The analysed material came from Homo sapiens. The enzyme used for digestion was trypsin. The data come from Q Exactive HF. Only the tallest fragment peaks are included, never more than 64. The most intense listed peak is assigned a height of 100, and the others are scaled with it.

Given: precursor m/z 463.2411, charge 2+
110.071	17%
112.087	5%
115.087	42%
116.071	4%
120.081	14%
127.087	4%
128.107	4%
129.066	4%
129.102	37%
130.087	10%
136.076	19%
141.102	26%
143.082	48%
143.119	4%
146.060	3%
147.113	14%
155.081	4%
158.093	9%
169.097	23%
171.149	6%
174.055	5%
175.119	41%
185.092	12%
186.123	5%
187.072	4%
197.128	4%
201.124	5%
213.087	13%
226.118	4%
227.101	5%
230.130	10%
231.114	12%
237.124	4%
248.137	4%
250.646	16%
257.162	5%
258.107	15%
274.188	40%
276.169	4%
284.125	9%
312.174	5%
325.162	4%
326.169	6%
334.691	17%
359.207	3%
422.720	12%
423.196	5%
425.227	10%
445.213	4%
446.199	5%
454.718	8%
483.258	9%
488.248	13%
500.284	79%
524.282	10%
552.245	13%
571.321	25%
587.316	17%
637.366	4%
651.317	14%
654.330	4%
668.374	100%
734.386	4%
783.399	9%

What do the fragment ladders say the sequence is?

Given a precursor m/z of 463.2411 and a charge of 2+, the neutral mass equals 924.468 Da.

The y series goes from the C-terminus, and its starting value is water plus a proton (19.018):
y1 175.119: +156.101 = R
y2 274.188: +99.069 = V
y4 500.284: +226.096 = maybe E + P; order not shown
y5 571.321: +71.037 = A
y6 668.374: +97.053 = P
y7 783.399: +115.025 = D
Last y -> MH+ (whole peptide): 142.08 = perhaps A + A

Here is the b series, read from the N-terminus and starting from a proton (1.007):
b2 143.082: +142.075 = perhaps A + A
b3 258.107: +115.025 = D

Reading, N- to C-terminus: <142.075>DPA<226.096>VR (unresolved stretches are given as masses).

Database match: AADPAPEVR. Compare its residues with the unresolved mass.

AA weighs 142.074, for the gap of 142.075.
PE weighs 226.095, for the gap of 226.096.
The whole peptide comes to 924.466 Da, against 924.468 measured.

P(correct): 0.99
Interpreted peaks:
668.374 → y6
500.284 → y4
143.082 → b2
115.087 → a2
175.119 → y1
274.188 → y2
141.102 → int PA-CO
571.321 → y5
169.097 → int PA
334.691 → y6 2+
250.646 → y4 2+
258.107 → b3
213.087 → int DP
185.092 → int DP-CO
158.093 → y1-NH3
483.258 → y4-NH3
284.125 → int ADP
783.399 → y7
326.169 → int PEV
257.162 → y2-NH3
112.087 → immonium R-NH3
227.101 → int PE
187.072 → int AD